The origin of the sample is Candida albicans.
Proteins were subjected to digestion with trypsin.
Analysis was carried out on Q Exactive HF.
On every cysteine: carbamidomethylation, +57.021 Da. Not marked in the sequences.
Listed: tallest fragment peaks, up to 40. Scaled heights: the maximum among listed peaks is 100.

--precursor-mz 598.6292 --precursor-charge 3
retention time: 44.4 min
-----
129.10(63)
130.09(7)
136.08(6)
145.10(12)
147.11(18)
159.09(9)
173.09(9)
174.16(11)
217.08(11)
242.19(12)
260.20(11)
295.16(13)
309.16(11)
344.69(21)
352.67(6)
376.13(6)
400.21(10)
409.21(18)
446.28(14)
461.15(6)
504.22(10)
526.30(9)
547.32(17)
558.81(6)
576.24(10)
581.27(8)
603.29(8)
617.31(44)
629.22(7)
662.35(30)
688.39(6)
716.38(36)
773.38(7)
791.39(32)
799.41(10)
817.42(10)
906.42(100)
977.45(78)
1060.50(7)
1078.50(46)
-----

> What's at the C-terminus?
Lysine, written K.

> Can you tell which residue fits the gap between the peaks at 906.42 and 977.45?
For a gap of 71.03, the match is alanine (A), with residue mass 71.04.

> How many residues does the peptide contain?
The peptide is 16 residues long.

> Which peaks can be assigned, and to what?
{"y1+ +K": 147.11, "y2+ +I": 260.20, "y3+ +W": 446.28, "y4+ +T": 547.32, "y5+ +D": 662.35, "y6+ +E": 791.39, "y7+ +D": 906.42, "y8+ +A": 977.45, "y9+ +T": 1078.50, "b2+ +IK": 242.19, "b6+": 617.31, "b6++": 309.16, "b7+ +V": 716.38, "b8+ +T": 817.42, "b8++": 409.21, "y1-H2O+": 129.10, "y1-NH3+": 130.09, "y6-H2O+": 773.38, "y9-H2O+": 1060.50, "b8-H2O+": 799.41, "b8-H2O++": 400.21, "TA-CO internal": 145.10, "TA internal": 173.09, "DT internal": 217.08, "GTGC internal": 376.13, "DEDT internal": 461.15, "imm. W": 159.09}

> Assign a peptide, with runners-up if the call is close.
IKGTGCVTADEDTWIK - firm, 99%

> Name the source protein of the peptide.
Hyphally regulated cell wall protein 1 (HYR1, Q5AL03), residues 190 to 205.

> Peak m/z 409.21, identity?
The ion at m/z 409.21 is b8++, corresponding to the first 8 residues (IKGTGCVT), charge 2+.

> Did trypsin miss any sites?
No cut occurred after K2, so the count is 1.